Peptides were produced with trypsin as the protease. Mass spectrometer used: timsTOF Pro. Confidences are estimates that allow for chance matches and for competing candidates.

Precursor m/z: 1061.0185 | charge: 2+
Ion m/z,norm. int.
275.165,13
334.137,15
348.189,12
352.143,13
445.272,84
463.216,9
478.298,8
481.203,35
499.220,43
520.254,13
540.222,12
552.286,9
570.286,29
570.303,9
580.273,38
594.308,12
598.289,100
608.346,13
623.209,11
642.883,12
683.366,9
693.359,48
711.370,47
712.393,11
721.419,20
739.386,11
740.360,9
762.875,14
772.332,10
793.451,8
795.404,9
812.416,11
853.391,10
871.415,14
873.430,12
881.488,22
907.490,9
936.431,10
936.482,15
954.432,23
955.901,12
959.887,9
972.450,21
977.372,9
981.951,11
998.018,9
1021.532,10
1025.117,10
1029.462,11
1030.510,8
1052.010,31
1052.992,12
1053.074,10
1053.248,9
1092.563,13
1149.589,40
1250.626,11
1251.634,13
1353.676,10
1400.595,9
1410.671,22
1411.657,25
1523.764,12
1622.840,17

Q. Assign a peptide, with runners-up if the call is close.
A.
1. SYTFVLC[Carbamidomethyl]TGANDAIYGLQK (confidence 99%)

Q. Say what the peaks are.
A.
b3-H2O: 334.137
internal TFV: 348.189
b3: 352.143
y4: 445.272
internal DAIY: 463.216
b4-H2O: 481.203
b4: 499.220
b5-H2O: 580.273
b5: 598.289
y5: 608.346
b6-H2O: 693.359
b6: 711.370
y6: 721.419
b7-H2O: 853.391
b7: 871.415
y8: 907.490
b8-H2O: 954.432
b8: 972.450
y9: 1021.532
b9: 1029.462
parent-H2O^2+: 1052.010
y10: 1092.563
y11: 1149.589
y12: 1250.626
y12 isotope: 1251.634
b13: 1400.595
y13: 1410.671
y14: 1523.764
y15: 1622.840

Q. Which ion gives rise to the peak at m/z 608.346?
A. Assignment for m/z 608.346: y5, i.e. the last 5 residues (YGLQK), charge 1+.

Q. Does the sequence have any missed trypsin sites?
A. No, none.

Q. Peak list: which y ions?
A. y4, y5, y6, y8, y9, y10, y11, y12, y13, y14 and y15.